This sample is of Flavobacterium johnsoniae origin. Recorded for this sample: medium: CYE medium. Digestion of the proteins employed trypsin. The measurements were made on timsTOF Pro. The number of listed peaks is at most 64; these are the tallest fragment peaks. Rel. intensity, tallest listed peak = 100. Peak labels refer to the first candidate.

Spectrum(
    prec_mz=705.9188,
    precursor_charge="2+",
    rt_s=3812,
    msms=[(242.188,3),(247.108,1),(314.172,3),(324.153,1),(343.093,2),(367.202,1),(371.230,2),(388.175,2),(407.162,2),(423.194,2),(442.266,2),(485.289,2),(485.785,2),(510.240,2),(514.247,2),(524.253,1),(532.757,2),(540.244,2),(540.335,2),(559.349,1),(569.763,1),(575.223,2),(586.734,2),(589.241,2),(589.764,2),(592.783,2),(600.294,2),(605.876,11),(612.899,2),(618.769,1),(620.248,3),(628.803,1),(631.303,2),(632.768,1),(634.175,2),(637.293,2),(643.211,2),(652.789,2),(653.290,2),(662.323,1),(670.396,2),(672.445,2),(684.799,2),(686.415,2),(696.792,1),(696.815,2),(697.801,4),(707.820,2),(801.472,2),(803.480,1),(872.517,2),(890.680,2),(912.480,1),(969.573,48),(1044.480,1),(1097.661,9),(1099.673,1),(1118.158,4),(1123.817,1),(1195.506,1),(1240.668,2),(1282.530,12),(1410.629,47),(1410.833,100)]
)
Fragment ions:
559.349	y5
672.445	y6 +I
801.472	y7 +E
872.517	y8 +A
969.573	y9 +P
485.289	y9^2+
1097.661	y10 +K
605.876	y11^2+ +I
670.396	y12^2+ +E
314.172	b3 +AEI
442.266	b4 +K
540.335	y10-H2O^2+
1410.833	precursor
371.230	int EIK
Rank 1: AEIKPAEISAILR (prob. 99%)
Elemental formula: C63H111N17O19
Theoretical neutral mass: 1409.8242 Da
Error: -0.8 ppm
Matched intensity: 56%
Backbone bonds with an ion: 8 of 12
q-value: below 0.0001
From protein: ATP synthase subunit alpha (atpA, A5FL34)
Position in protein: 2-14
Order taken from the database: S9-R13